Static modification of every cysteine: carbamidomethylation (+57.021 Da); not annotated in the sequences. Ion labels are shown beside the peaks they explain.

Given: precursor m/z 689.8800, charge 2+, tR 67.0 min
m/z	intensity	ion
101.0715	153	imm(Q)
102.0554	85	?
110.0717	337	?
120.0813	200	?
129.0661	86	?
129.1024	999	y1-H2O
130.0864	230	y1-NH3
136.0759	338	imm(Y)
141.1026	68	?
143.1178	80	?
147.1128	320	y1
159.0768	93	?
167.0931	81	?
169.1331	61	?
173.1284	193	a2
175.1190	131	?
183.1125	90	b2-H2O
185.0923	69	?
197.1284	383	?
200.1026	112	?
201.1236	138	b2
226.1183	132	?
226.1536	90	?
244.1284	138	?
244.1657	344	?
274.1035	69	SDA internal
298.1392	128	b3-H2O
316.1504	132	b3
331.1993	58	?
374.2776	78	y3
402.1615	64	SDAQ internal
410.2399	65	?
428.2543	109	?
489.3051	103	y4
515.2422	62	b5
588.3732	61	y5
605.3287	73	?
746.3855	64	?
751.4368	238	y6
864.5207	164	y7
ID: LSDAQIYVDKVK 0.99
Modifications: none
Monoisotopic mass: 1377.7504 Da
Error: -3.6 ppm
Explained intensity: 55%
Backbone bonds with an ion: 8 of 11
Protein match: Interferon-induced protein with tetratricopeptide repeats 3 (IFIT3, O14879)
Location: 110-121
Taxon: Homo sapiens
Measured neutral mass: 1377.745 Da
Order not fixed by the main ion series: L1-S2, A4-Q5, K10-V11

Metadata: Organism: Homo sapiens. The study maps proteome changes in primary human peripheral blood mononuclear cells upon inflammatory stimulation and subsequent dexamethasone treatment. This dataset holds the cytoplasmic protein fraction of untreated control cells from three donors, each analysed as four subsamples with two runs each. The sample: material: peripheral blood mononuclear cells; treatment: untreated control; extract: cytoplasmic proteins; method: LC-MS/MS, Q Exactive. The digest was prepared with trypsin. Note that fragmentation was by HCD.